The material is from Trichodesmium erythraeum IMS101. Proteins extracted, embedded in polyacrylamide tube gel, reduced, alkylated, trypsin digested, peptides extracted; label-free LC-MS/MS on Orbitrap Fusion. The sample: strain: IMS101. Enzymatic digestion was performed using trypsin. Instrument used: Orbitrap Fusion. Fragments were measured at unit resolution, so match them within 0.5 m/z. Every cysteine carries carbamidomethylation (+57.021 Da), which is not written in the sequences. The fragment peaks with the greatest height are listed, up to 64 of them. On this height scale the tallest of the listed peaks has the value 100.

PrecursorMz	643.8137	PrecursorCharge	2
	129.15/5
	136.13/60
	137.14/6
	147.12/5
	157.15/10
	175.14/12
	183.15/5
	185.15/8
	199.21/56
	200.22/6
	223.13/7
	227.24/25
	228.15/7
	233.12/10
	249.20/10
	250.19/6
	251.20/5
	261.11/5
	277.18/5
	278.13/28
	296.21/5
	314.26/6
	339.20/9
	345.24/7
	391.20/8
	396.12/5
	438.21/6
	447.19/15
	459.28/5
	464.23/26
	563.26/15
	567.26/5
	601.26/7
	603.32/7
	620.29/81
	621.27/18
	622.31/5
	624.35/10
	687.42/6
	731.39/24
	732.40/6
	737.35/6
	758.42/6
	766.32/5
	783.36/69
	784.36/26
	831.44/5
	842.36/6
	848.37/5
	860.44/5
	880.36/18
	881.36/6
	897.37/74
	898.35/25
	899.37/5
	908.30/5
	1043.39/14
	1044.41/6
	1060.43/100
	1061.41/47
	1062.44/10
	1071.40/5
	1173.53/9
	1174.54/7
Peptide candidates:
  LLYNYGVCER - 0.99
PTMs: only the fixed ones
Formula: C57H87N15O17S
Intensity explained: 72%
Order taken from the database: C8-E9
Fragment annotation:
	129.15/5 n/a
	136.13/60 imm. Y
	137.14/6 n/a
	147.12/5 n/a
	157.15/10 y1-H2O
	175.14/12 y1
	183.15/5 n/a
	185.15/8 n/a
	199.21/56 a2
	200.22/6 n/a
	223.13/7 n/a
	227.24/25 b2
	228.15/7 n/a
	233.12/10 n/a
	249.20/10 n/a
	250.19/6 n/a
	251.20/5 n/a
	261.11/5 n/a
	277.18/5 n/a
	278.13/28 n/a
	296.21/5 n/a
	314.26/6 n/a
	339.20/9 n/a
	345.24/7 n/a
	391.20/8 n/a
	396.12/5 n/a
	438.21/6 n/a
	447.19/15 y3-NH3
	459.28/5 n/a
	464.23/26 y3
	563.26/15 y4
	567.26/5 n/a
	601.26/7 n/a
	603.32/7 y5-NH3
	620.29/81 y5
	621.27/18 y5 isotope
	622.31/5 n/a
	624.35/10 n/a
	687.42/6 n/a
	731.39/24 n/a
	732.40/6 n/a
	737.35/6 n/a
	758.42/6 n/a
	766.32/5 y6-NH3
	783.36/69 y6
	784.36/26 y6 isotope
	831.44/5 n/a
	842.36/6 n/a
	848.37/5 n/a
	860.44/5 n/a
	880.36/18 y7-NH3
	881.36/6 y7-NH3 isotope
	897.37/74 y7
	898.35/25 y7 isotope
	899.37/5 n/a
	908.30/5 n/a
	1043.39/14 y8-NH3
	1044.41/6 y8-NH3 isotope
	1060.43/100 y8
	1061.41/47 y8 isotope
	1062.44/10 n/a
	1071.40/5 n/a
	1173.53/9 y9
	1174.54/7 y9 isotope